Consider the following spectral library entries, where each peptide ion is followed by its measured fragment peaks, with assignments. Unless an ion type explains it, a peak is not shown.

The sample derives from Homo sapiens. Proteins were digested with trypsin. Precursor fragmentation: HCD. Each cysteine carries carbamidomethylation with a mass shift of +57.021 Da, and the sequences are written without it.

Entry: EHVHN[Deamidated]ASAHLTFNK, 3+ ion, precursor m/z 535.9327
-----
{110.072, 1000} [H immonium]
{129.103, 646} [y1-H2O]
{130.087, 195} [y1-NH3]
{147.113, 261} [y1]
{237.135, 332} [int(HV)]
{249.099, 830} [b2-H2O]
{261.156, 271} [y2]
{267.110, 875} [b2]
{348.167, 241} [b3-H2O]
{366.179, 515} [b3]
{380.212, 243} [y6^2]
{483.714, 290} [b9-H2O^2]
{485.226, 197} [b4-H2O]
{492.719, 198} [b9^2]
{494.766, 160} [y9^2]
{509.275, 402} [y4]
{529.929, 624} [precursor-H2O^3]
{552.279, 171} [y10^2]
{612.301, 169} [y11-NH3^2]
{620.809, 523} [y11^2]
{622.360, 437} [y5]
{670.343, 183} [y12^2]
{829.362, 233} [b8-H2O]
{1103.556, 234} [y10]
-----
Posterior probability: 0.99

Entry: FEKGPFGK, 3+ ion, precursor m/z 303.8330
-----
{102.055, 63} [E immonium]
{120.081, 1000} [F immonium]
{129.102, 301} [y1-H2O]
{130.086, 52} [y1-NH3]
{147.113, 78} [y1]
{204.134, 145} [y2]
{249.123, 47} [a2]
{351.202, 65} [y3]
{372.705, 117} [y7-H2O^2]
{448.255, 46} [y4]
{505.277, 149} [y5]
-----
Posterior probability: 0.99